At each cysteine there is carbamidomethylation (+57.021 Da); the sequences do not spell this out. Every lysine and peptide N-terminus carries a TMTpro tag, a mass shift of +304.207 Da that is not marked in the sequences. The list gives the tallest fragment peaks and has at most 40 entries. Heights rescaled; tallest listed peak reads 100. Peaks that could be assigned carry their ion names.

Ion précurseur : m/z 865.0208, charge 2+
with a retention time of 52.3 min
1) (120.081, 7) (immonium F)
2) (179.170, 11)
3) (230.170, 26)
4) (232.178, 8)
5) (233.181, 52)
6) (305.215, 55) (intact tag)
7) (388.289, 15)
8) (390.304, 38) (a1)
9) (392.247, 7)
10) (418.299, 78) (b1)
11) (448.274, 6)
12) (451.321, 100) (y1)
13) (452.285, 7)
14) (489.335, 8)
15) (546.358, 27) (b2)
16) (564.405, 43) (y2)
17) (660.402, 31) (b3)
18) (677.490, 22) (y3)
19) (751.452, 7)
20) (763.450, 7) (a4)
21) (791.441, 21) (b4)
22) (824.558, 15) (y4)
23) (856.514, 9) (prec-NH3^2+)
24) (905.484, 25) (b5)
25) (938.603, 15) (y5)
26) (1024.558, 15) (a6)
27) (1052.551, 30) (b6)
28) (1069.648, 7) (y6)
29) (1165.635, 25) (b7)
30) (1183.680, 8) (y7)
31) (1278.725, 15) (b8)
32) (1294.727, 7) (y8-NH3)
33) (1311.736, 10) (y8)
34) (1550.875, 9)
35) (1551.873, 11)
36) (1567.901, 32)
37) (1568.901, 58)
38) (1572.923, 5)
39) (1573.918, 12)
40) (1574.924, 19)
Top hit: IQNMNFLLK, 99%
Molecular formula: C67[13C]14H135N15[15N]4O19S; Precursor error: +1.0 ppm; Matched intensity: 68%; From protein: Kinectin (KTN1, Q86UP2); Organism: Homo sapiens; Observed mass: 1728.027 Da; Termini: one end was not made by the enzyme

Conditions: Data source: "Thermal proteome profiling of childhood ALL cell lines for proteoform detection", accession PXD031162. The sample originates from Homo sapiens. Recorded for this sample: material: cells; health: childhood B cell precursor acute lymphoblastic leukemia; extract: soluble protein after heat treatment; fraction: 56. The enzyme used for digestion was trypsin. Instrument used: Q Exactive HF. Fragmentation used: HCD.